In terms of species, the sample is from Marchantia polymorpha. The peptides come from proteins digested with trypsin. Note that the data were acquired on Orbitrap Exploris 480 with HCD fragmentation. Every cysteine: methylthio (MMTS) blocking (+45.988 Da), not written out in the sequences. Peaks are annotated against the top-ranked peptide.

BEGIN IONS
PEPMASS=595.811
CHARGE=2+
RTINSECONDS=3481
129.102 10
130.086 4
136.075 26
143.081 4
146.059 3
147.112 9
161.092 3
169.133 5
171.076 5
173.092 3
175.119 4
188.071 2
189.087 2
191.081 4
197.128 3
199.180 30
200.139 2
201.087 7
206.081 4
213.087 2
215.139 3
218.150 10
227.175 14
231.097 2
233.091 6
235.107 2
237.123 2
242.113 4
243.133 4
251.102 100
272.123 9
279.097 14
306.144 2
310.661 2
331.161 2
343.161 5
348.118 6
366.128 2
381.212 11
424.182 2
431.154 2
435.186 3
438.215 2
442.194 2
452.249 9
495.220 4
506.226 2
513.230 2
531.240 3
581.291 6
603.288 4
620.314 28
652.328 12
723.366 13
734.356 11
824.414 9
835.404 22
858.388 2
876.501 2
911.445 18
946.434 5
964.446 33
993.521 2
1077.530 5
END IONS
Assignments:
  175.119 y1
  199.180 a2
  227.175 b2
  310.661 y5++
  442.194 internal-ETNP
  603.288 y5-NH3
  620.314 y5
  734.356 y6
  835.404 y7
  946.434 y8-H2O
  964.446 y8
  1077.530 y9
Plausible peptides: {"LLETNPNSFR": 0.99}
Mods: none | Monoisotopic mass: 1189.6091 Da | Bonds covered: 6 of 9 | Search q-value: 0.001 | Source protein: magnesium chelatase (AXG93_2210s1010, A0A176VWT1) | Neutral mass: 1189.607 Da | Order not shown by the fragments: P6-F9